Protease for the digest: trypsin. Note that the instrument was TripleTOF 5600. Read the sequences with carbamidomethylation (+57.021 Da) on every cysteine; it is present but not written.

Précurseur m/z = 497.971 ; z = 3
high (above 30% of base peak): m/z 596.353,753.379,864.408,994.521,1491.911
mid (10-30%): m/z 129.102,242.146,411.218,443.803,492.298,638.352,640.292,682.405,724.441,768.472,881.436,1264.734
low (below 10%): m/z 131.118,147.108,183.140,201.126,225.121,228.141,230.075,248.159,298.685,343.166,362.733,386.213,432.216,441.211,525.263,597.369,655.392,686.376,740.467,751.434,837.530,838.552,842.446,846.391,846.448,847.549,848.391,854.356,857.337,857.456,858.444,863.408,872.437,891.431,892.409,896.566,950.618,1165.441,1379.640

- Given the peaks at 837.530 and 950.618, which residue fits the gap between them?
  A residue mass of 113.084, that of leucine or isoleucine (L/I), matches the observed gap of 113.088.

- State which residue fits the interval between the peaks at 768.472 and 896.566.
  The gap equals 128.094 and corresponds to lysine (K), which has a residue mass of 128.095.

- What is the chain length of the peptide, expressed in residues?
  It has 13 residues.

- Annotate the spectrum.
  298.685 y5^2, 362.733 y6^2, 386.213 y3, 492.298 p-NH3^3, 525.263 b5-NH3, 596.353 y5, 638.352 b6-NH3, 682.405 y12^2, 724.441 y6, 740.467 a7, 751.434 b7-NH3, 768.472 b7, 837.530 y7, 896.566 b8, 950.618 y8, 1264.734 y11, 1491.911 p

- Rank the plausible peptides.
  KVENALIKPINPR
Confidence in the match: 99%

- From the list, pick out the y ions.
  y3, y5, y6, y7, y8, y11 and y12.